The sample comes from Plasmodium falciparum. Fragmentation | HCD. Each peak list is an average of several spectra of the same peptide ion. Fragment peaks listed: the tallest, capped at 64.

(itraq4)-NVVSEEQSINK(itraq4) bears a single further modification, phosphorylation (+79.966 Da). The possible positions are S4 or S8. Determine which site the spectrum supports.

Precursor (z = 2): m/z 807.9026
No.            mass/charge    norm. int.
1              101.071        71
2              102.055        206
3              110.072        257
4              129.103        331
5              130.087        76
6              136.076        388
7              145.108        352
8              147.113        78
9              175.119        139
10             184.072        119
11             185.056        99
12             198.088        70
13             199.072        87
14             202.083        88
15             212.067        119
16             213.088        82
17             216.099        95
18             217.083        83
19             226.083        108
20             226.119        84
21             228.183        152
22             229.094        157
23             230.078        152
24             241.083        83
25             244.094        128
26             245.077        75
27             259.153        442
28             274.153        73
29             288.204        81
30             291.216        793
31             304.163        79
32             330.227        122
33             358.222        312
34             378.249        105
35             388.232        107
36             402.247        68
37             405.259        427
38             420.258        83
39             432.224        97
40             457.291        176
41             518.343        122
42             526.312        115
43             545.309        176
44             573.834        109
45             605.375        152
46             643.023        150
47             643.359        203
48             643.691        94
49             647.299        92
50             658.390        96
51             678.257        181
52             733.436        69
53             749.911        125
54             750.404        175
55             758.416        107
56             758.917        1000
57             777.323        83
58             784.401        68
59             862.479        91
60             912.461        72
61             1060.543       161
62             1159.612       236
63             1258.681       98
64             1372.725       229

Position of the modification: S4. Written out: (itraq4)-NVVS(ph)EEQSINK(itraq4). The evidence from y4+ at 605.375, y5+ at 733.436 and y6+ at 862.479 fits S4 and not S8.

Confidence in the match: 0.99
Fragment matches:
* 101.07 = imm Q
* 102.06 = imm E
* 145.11 = whole tag
* 198.09 = internal QS-H2O
* 216.10 = internal QS
* 259.15 = b1+
* 291.22 = y1+
* 330.23 = a2+
* 358.22 = b2+
* 388.23 = y2-NH3+
* 405.26 = y2+
* 457.29 = b3+
* 518.34 = y3+
* 526.31 = b4-H3PO4+
* 605.38 = y4+
* 733.44 = y5+
* 758.92 = precursor-H3PO4++
* 784.40 = b6-H3PO4+
* 862.48 = y6+
* 912.46 = b7-H3PO4+
* 1060.54 = y8-H3PO4+
* 1159.61 = y9-H3PO4+
* 1258.68 = y10-H3PO4+